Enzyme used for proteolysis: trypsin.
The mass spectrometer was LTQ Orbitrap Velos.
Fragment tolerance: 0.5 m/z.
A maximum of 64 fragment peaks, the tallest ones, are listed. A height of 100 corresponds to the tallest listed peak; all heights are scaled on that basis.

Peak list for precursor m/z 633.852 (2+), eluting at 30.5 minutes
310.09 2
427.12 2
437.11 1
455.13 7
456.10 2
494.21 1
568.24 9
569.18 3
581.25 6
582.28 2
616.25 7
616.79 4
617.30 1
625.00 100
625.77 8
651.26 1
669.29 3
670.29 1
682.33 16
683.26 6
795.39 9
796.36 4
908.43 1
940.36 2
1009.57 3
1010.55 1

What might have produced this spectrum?
QETLLTSAIYK
Estimated probability: 0.99

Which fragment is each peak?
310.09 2 y2
427.12 2 n/a
437.11 1 n/a
455.13 7 b4-NH3
456.10 2 b4-NH3 iso1
494.21 1 y4
568.24 9 b5-NH3
569.18 3 b5-NH3 iso1
581.25 6 y5
582.28 2 y5 iso1
616.25 7 n/a
616.79 4 n/a
617.30 1 n/a
625.00 100 precursor-H2O^2+
625.77 8 n/a
651.26 1 n/a
669.29 3 b6-NH3
670.29 1 b6-NH3 iso1
682.33 16 y6
683.26 6 y6 iso1
795.39 9 y7
796.36 4 y7 iso1
908.43 1 n/a
940.36 2 b9-NH3
1009.57 3 y9
1010.55 1 y9 iso1

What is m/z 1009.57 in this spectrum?
m/z 1009.57: y9, the last 9 residues (TLLTSAIYK), charge 1+.